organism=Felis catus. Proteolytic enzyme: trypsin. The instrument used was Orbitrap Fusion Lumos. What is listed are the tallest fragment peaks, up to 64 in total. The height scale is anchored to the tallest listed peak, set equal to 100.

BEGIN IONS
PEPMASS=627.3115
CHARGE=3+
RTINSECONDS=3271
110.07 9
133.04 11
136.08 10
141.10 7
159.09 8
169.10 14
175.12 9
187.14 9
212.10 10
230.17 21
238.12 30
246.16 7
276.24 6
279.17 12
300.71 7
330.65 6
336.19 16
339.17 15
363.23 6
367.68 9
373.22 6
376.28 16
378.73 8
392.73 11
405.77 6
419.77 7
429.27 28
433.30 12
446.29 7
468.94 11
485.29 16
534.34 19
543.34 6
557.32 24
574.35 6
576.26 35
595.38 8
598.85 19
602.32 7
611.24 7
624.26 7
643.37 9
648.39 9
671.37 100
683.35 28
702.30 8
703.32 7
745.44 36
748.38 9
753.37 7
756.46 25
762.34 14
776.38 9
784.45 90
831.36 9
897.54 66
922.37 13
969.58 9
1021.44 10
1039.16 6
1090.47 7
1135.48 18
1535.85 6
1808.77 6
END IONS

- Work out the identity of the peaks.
  y1 +K[+229.1629] 376.28, y2 +G 433.30, y3 +T 534.34, y4 +N 648.39, y5 +P 745.44, y5 2+ 373.22, b3 +[+229.1629]-GEC[+57.0215] 576.26, b4 +W 762.34, b5 +C[+57.0215] 922.37, b6 +V 1021.44, b7 +N 1135.48, imm. C(cam) 133.04, imm. W 159.09, cleaved tag 230.17

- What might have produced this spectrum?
  [+229.1629]-GEC[+57.0215]WC[+57.0215]VNPNTGK[+229.1629], 0.99

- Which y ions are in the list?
  y1, y2, y3, y4 and y5.

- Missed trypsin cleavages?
  No, none.

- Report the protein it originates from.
  Insulin-like growth factor-binding protein 2 (FRZB, A0ABI7YYT0), residues 365 to 376; number of other genes with the same peptide: 1.